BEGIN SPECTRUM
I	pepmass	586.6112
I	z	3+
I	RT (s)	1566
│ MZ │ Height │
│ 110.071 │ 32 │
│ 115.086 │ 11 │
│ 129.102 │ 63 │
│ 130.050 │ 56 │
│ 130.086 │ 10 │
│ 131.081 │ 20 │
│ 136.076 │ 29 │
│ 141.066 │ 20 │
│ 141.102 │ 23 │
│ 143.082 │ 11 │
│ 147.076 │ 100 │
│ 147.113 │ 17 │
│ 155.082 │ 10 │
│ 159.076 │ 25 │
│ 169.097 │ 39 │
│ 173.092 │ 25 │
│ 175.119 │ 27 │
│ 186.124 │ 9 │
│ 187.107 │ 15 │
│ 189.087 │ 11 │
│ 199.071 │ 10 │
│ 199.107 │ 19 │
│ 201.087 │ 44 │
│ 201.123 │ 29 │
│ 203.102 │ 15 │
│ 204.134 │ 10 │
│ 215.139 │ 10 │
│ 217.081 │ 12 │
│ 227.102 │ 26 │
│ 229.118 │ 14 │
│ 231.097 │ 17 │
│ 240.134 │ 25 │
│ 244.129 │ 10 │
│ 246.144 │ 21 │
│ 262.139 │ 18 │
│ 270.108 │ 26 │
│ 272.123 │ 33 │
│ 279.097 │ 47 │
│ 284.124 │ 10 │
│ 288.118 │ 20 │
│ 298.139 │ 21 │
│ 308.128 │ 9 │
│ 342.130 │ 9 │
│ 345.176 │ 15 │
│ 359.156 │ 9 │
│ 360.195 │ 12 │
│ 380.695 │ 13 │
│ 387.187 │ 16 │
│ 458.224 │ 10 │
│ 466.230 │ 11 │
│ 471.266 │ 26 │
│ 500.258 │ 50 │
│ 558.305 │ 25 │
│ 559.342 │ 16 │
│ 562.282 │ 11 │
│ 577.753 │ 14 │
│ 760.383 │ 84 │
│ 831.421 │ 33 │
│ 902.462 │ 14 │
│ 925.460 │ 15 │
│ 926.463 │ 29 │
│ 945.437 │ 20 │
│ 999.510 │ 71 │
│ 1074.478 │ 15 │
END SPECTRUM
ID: ASEAEAAEPAAPTK(cam)DDK (55%); or ASEAEAAEPAAPTKD(cam)DK (35%)
From protein: Brain acid soluble protein 1 (BASP1, P80724); Position in protein: 125-141; Organism: Bos taurus
Annotated peaks under the best match: [(129.10, "y(1)-18"), (130.09, "y(1)-17"), (131.08, "a(2)"), (141.07, "b(2)-18"), (147.11, "y(1)"), (159.08, "b(2)"), (189.09, "y(3)^2"), (240.13, "internal PAA"), (244.13, "y(2)-18"), (262.14, "y(2)"), (270.11, "b(3)-18"), (272.12, "internal AEA"), (288.12, "b(3)"), (298.14, "internal AEP"), (359.16, "b(4)"), (380.70, "y(6)^2"), (500.26, "y(9)^2"), (562.28, "y(4)"), (760.38, "y(6)"), (831.42, "y(7)"), (902.46, "y(8)"), (999.51, "y(9)")]

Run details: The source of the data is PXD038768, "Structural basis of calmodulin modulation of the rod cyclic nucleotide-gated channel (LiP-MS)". Origin (species): Bos taurus. Sample conditions: material: rod outer segment membranes. Proteins were proteolysed with trypsin. MS2 spectra: HCD, acquired on Orbitrap Exploris 480.